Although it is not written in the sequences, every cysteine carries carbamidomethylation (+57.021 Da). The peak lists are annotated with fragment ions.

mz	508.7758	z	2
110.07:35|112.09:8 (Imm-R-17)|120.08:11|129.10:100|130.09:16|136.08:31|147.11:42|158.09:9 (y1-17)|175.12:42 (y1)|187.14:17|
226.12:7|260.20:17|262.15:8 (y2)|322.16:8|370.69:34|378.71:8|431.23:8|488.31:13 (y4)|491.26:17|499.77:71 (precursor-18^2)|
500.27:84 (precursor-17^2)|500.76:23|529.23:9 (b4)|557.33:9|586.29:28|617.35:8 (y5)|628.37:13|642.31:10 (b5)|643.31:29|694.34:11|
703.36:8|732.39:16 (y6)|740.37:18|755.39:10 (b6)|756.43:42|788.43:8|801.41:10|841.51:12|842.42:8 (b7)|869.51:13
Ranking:
1. QRDELLSR: 99%
Modified residues: none | Mass error: -3.9 ppm | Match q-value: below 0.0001 | Precursor neutral mass: 1015.537 Da | Residues the ladder does not order: Q1-R2

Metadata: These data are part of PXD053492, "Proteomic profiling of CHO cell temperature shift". The material is from Cricetulus griseus. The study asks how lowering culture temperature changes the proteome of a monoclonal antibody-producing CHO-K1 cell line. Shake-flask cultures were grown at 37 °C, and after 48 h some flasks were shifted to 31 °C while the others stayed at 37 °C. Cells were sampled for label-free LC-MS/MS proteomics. Recorded for this sample: strain: CHO-K1 (monoclonal antibody producing); material: cells; medium: SFM-II; treatment: temperature shift to 31 °C. Proteolysis: trypsin. Data were collected with HCD fragmentation on Orbitrap Eclipse.